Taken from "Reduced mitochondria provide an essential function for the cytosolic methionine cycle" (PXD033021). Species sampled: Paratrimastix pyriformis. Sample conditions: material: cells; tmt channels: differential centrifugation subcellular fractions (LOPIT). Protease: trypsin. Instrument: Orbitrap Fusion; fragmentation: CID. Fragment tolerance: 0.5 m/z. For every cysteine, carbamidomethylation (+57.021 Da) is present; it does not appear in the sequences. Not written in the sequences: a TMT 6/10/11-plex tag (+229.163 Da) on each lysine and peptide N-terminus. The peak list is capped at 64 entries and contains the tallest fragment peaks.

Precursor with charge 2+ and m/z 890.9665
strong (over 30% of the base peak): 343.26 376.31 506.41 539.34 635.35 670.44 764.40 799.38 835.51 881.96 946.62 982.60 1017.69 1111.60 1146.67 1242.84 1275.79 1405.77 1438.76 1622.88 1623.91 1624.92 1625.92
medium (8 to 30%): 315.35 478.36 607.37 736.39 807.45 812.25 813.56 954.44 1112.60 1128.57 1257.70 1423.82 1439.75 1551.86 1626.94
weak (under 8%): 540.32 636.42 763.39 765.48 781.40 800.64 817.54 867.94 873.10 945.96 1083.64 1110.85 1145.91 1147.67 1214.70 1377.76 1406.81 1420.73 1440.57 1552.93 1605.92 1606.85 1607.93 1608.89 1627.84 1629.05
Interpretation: LYEEAFEMYK [high, 99%]
PTMs: only the fixed ones
Molecular formula: C78[13C]8H127N13[15N]2O23S
Calculated mass: 1779.9159 Da
Explained intensity: 76%
Cleavages seen: 9 of 9
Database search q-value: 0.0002
Observed mass: 1779.918 Da
Residues whose order the peaks leave open: none
Peaks accounted for: {"y1": 376.31, "y2": 539.34, "y3": 670.44, "y4": 799.38, "y5": 946.62, "y6": 1017.69, "y7": 1146.67, "y8": 1275.79, "y9": 1438.76, "b1": 343.26, "b2": 506.41, "b3": 635.35, "b4": 764.40, "b5": 835.51, "b6": 982.60, "b7": 1111.60, "b9": 1405.77, "y4-H2O": 781.40, "y7-H2O": 1128.57, "y8-H2O": 1257.70, "y9-H2O": 1420.73, "b5-H2O": 817.54, "a1": 315.35, "a2": 478.36, "a3": 607.37, "a4": 736.39, "a5": 807.45, "a7": 1083.64, "a8": 1214.70, "a9": 1377.76, "p-H2O++": 881.96, "y2 isotope": 540.32, "b3 isotope": 636.42, "b4 isotope": 765.48, "b7 isotope": 1112.60, "y7 isotope": 1147.67, "b9 isotope": 1406.81, "y9 isotope": 1439.75}